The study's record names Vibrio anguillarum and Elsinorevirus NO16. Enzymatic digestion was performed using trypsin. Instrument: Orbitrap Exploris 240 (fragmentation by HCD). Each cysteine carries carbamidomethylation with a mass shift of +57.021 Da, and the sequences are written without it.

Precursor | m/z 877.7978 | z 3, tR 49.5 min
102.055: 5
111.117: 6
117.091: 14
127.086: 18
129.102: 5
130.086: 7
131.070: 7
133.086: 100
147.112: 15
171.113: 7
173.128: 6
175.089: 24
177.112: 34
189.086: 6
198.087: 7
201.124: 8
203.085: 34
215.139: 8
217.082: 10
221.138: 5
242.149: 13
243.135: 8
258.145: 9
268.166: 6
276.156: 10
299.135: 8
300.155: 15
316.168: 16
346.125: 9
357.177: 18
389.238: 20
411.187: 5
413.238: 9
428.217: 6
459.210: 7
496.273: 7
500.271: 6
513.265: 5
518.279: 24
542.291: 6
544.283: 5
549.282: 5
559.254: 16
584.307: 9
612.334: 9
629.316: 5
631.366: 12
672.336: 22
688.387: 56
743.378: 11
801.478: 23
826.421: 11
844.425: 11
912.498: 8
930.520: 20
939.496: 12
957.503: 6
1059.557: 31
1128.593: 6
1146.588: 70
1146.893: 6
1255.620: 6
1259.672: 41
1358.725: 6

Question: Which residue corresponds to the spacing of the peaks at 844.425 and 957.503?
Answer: The gap is 113.078, which matches leucine or isoleucine (L/I), residue mass 113.084.

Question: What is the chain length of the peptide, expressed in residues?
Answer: 25 residues in total.

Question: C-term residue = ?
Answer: K = lysine.

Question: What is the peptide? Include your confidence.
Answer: AMLQDIATLTGGTVISEEIGLELEK (99%)

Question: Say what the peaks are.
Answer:
102.055,E immonium
129.102,y1-H2O
130.086,y1-NH3
147.112,y1
171.113,IG internal
173.128,TV-CO internal
175.089,a2
189.086,SE-CO internal
201.124,TV internal
203.085,b2
215.139,TL internal
217.082,SE internal
242.149,LQ internal
243.135,EI internal
258.145,y2-H2O
276.156,y2
300.155,DIA internal
316.168,b3
346.125,SEE internal
357.177,LQD internal
389.238,y3
413.238,EIGL internal
428.217,QDIA internal
459.210,ISEE internal
500.271,y4-H2O
518.279,y4
559.254,b5
631.366,y5
672.336,b6
688.387,y6
743.378,b7
801.478,y7
826.421,b8-H2O
844.425,b8
912.498,y8-H2O
930.520,y8
939.496,b9-H2O
957.503,b9
1059.557,y9
1128.593,y10-H2O
1146.588,y10
1255.620,b13-H2O
1259.672,y11
1358.725,y12